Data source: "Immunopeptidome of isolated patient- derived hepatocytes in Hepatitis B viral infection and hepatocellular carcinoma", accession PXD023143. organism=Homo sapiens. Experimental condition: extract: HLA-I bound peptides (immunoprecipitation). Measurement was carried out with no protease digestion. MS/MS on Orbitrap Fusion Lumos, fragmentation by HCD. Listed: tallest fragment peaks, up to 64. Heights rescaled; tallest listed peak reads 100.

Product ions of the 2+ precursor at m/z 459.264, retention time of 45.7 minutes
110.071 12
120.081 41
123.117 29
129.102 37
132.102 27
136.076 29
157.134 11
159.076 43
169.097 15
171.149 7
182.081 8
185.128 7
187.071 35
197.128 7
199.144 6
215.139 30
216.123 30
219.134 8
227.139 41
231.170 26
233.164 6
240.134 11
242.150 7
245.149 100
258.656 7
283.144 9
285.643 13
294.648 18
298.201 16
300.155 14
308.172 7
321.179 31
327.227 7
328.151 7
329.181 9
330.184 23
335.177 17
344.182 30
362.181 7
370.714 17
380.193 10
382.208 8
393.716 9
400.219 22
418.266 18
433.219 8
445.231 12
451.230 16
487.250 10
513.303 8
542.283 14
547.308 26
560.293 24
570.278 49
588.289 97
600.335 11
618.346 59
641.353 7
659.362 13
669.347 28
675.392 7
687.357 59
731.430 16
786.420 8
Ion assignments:
  132.102 y1
  231.170 y2
  675.392 y6
  380.193 b3
  451.230 b4
  588.289 b5
  294.648 b5++
  687.357 b6
  344.182 b6++
  786.420 b7
  393.716 b7++
  362.181 b3-H2O
  433.219 b4-H2O
  570.278 b5-H2O
  285.643 b5-H2O++
  669.347 b6-H2O
  335.177 b6-H2O++
  215.139 a2
  560.293 a5
  659.362 a6
  308.172 internal-AHV
  445.231 internal-HAHV
  110.071 immonium H
Likeliest peptide: ELHAHVVL, very strong
Modified residues: none | Intensity explained: 39% | Organism: Homo sapiens | Order not fixed by the main ion series: E1-L2